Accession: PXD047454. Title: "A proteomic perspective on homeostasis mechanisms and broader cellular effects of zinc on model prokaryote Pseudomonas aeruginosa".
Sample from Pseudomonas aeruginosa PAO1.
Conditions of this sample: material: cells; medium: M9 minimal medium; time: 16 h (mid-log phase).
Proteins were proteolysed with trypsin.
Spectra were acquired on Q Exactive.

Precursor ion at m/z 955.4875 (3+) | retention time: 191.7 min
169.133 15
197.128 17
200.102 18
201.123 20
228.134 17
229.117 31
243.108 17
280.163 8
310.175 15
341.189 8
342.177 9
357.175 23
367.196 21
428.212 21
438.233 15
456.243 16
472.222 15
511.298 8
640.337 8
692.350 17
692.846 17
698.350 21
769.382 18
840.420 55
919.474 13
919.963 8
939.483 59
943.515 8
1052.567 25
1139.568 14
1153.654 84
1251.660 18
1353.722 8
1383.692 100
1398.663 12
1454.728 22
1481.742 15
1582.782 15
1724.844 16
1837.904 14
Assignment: MGSPVTINQVLDQETAQLVAEELGH[Carbamidomethyl]K
Est. probability: 40%
Alternative assignments: -
Peak annotations:
- 341.189: y2 +H[Carbamidomethyl]K
- 511.298: y4 +LG
- 640.337: y5 +E
- 769.382: y6 +E
- 840.420: y7 +A
- 939.483: y8 +V
- 1052.567: y9 +L
- 1251.660: y11 +AQ
- 1481.742: y13 +ET
- 1724.844: y15 +DQ
- 1837.904: y16 +L
- 919.474: y16++
- 472.222: b5
- 1383.692: b13
- 169.133: int PV-CO
- 197.128: int PV
- 200.102: int AQ
- 201.123: int VT
- 228.134: int IN
- 229.117: int LD
- 243.108: int NQ
- 342.177: int NQV
- 357.175: int LDQ
- 456.243: int QVLD